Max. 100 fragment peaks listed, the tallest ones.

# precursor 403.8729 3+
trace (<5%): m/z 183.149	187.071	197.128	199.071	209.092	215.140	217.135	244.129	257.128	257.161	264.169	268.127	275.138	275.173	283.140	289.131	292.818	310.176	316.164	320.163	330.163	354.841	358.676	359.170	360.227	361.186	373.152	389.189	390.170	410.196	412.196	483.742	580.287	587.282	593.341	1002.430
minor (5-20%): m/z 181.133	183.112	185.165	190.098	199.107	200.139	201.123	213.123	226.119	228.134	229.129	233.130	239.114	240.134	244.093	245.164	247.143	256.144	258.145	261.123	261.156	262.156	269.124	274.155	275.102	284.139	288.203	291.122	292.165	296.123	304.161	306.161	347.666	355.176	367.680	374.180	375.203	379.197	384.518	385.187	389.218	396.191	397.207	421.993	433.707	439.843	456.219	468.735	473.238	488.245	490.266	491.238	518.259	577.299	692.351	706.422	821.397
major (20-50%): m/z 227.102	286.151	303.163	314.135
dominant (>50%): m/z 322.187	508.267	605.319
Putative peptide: KYPESPWFR (99%)
PTMs: none
Molecular formula: C59H80N14O14
Intensity explained: 37%
Bond coverage: 6 of 8
From protein: DoxX family protein (CT1188, Q8KD66)
Protein's organism: Chlorobaculum tepidum
Measured neutral mass: 1208.597 Da
Peak annotations: {"a2": 264.17, "b2-18": 274.16, "b2-17": 275.14, "b2": 292.17, "internal PES-18": 296.12, "y4^2": 303.16, "internal PES": 314.14, "y2": 322.19, "b3": 389.22, "a4": 490.27, "y3-17": 491.24, "y3": 508.27, "b4": 518.26, "b5-18": 587.28, "y4": 605.32, "y5": 692.35, "y6": 821.40}

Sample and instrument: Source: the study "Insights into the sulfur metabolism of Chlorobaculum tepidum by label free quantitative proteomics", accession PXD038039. The material is from Chlorobaculum tepidum TLS. Experimental condition: material: whole cell lysate; time: 40 hours post incubation. Protein cleavage by trypsin. Peptide fragmentation: HCD.